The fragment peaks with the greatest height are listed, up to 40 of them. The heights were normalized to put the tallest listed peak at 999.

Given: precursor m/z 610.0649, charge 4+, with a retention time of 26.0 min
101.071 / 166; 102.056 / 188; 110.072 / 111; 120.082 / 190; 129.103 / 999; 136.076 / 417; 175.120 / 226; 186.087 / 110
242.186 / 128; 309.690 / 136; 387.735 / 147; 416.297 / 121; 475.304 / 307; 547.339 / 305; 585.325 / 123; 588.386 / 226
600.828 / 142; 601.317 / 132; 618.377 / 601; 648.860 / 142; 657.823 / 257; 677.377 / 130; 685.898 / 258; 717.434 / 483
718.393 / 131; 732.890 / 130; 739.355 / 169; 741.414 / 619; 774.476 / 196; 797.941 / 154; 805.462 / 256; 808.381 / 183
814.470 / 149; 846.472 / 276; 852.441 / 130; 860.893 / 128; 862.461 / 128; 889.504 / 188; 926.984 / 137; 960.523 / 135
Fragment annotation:
y1	175.120
y3	416.297
y4	547.339
y5	618.377
y5++	309.690
y6	717.434
y7	774.476
y7++	387.735
y8	889.504
y9	960.523
y15++	852.441
b2	242.186
b11++	657.823
b12++	739.355
b15++	860.893
immonium Q	101.071
immonium E	102.056
immonium H	110.072
immonium F	120.082
immonium Y	136.076
Call: LKEESFSHDLQYADGVAMLKR (confident, 99%)
PTMs: none; Molecular formula: C107H169N29O34S; Backbone bonds with an ion: 11 of 20; From protein: Selenate reductase, YgfK subunit (DEACI_0297, A0A8S0Y4I8); Location: 269-289; Neutral mass: 2436.230 Da

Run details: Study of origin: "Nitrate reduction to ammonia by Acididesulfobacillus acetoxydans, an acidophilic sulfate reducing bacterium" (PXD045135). Sample from Acididesulfobacillus acetoxydans. Experimental condition: strain: DSM 29876; material: cells; medium: anoxic basal medium with glycerol and yeast extract; time: mid-exponential phase; treatment: nitrate as electron acceptor (20 mM nitrate). Enzyme: trypsin. Fragmentation: HCD; instrument: Orbitrap Exploris 480.